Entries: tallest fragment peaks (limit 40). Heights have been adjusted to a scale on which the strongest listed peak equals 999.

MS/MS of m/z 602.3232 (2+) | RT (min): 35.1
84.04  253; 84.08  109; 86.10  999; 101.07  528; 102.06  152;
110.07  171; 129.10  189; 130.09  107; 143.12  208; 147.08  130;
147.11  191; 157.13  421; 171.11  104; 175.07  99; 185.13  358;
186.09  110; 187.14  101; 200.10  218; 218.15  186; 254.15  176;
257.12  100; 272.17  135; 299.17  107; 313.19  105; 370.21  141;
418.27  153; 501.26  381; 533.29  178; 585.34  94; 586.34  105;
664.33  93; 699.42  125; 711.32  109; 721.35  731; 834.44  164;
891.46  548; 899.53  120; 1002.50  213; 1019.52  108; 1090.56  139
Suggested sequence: IAQGIGMDTVAK
Est. probability: 99%
Molecular formula: C51H90N14O17S; Mass error: -0.9 ppm; Cleavages seen: 10 of 11; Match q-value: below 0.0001; From protein: Penicillin-binding protein 1A (Pden_1816, A1B319); Protein positions: 552-563
Peaks accounted for: y_1+ at 147.11 | y_2+ at 218.15 | y_4+ at 418.27 | y_5+ at 533.29 | y_6+ at 664.33 | y_7+ at 721.35 | y_8+ at 834.44 | y_9+ at 891.46 | y_10+ at 1019.52 | y_11+ at 1090.56 | b_2+ at 185.13 | b_3+ at 313.19 | b_4+ at 370.21 | y_1-H2O+ at 129.10 | y_1-NH3+ at 130.09 | y_10-NH3+ at 1002.50 | y_10-H2O++ at 501.26 | a_2+ at 157.13 | int GI-CO at 143.12 | int GI at 171.11 | int QG at 186.09 | int AQ at 200.10 | int AQG at 257.12 | int QGI at 299.17 | imm(Q-NH3) at 84.04 | imm(K-NH3) at 84.08 | imm(L/I) at 86.10 | imm(Q) at 101.07

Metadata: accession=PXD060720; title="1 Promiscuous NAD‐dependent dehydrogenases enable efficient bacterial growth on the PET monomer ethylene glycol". Taxon: Paracoccus denitrificans SD1. Experimental condition: material: cells. The proteins underwent trypsin digestion. Instrument: Orbitrap Exploris 480; fragmentation: HCD.